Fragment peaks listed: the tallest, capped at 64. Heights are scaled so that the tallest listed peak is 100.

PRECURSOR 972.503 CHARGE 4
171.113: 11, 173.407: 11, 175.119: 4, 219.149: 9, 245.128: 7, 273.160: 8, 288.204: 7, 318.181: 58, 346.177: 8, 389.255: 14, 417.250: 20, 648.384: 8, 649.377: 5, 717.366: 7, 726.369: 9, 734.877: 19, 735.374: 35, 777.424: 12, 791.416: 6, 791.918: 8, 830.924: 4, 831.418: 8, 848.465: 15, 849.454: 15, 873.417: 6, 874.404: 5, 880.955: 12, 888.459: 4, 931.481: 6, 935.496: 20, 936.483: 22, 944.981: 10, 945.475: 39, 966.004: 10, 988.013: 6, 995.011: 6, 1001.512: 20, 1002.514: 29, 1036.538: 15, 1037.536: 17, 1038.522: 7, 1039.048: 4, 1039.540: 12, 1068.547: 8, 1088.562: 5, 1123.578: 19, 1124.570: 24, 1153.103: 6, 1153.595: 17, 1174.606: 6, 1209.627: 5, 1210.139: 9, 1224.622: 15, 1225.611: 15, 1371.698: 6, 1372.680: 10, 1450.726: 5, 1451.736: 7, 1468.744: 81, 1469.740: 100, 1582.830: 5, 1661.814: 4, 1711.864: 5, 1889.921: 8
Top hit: AVFVPNASYSGPVKPSLSQ[+0.9840]FVELPFTSTSAEFNVLR
Conf.: tentative
Alternative assignments: AVFVPN[+0.9840]ASYSGPVKPSLSQFVELPFTSTSAEFNVLR, doubtful
Source protein: Periplasmic oligopeptide-binding protein (oppA, A0A0D8FXN5)
Protein positions: 278-313
Species: Ferrimicrobium acidiphilum
Measured neutral mass: 3885.983 Da
Fragment annotation for the first candidate: 171.113 b(2), 175.119 y(1), 245.128 PF internal, 288.204 y(2), 318.181 b(3), 346.177 PFT internal, 389.255 a(4), 417.250 b(4), 648.384 y(5), 726.369 y(13)-NH3^2, 734.877 y(13)^2, 777.424 y(6), 791.416 y(14)^2, 791.918 y(14)^2 13C, 848.465 y(7), 849.454 b(17)-NH3^2, 935.496 y(8), 966.004 b(19)^2, 1036.538 y(9), 1037.536 y(9) 13C, 1039.540 b(20)^2, 1123.578 y(10), 1153.595 b(22)^2, 1210.139 b(23)^2, 1224.622 y(11), 1371.698 y(12), 1450.726 y(13)-H2O, 1451.736 y(13)-H2O 13C, 1468.744 y(13), 1469.740 y(13) 13C

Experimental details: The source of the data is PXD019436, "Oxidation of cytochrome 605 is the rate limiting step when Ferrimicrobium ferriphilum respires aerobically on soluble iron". The sample material stems from Ferrimicrobium acidiphilum DSM 19497. Sample conditions: strain: DSM 19497; material: cells. Enzyme: trypsin. Note that the data were acquired on Orbitrap Fusion with HCD fragmentation.